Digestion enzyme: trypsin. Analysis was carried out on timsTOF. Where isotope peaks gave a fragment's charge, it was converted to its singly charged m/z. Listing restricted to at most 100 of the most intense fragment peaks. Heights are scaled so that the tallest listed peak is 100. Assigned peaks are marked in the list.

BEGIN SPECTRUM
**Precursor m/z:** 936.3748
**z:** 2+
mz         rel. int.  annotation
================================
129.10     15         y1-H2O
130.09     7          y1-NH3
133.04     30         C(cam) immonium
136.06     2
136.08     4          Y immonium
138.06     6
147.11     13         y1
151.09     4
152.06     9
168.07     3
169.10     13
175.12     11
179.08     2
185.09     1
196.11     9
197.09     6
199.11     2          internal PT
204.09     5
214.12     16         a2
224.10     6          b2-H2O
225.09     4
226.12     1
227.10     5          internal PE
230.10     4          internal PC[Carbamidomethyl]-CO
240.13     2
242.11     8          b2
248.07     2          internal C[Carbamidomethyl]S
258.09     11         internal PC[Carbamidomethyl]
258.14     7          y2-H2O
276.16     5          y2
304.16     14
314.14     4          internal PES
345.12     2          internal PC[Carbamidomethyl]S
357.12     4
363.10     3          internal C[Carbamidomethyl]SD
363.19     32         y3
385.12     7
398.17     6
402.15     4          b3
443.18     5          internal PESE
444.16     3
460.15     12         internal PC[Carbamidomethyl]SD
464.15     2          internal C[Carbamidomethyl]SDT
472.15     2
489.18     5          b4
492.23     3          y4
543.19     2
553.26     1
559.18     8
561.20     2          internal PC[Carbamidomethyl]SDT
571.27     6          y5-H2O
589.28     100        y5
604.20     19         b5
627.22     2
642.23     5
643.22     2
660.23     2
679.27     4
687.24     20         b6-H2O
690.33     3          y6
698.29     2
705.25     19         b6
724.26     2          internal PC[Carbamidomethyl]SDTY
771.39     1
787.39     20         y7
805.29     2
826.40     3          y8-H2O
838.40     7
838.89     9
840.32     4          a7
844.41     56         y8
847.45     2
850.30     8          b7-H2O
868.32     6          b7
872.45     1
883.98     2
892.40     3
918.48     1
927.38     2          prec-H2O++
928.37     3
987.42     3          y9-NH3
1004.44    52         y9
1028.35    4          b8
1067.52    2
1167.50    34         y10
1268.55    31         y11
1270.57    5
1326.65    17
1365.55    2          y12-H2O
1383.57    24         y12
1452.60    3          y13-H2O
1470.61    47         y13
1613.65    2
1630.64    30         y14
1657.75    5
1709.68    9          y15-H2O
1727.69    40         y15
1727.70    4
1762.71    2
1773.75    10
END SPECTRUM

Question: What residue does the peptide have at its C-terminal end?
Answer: Residue: lysine (K).

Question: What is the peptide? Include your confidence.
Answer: [Carbamidomethyl]-SPC[Carbamidomethyl]SDTYC[Carbamidomethyl]GPTPESEK - probable, 85%

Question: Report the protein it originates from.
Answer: Carboxypeptidase B (Cpb1, B2RS76), residues 264 to 279.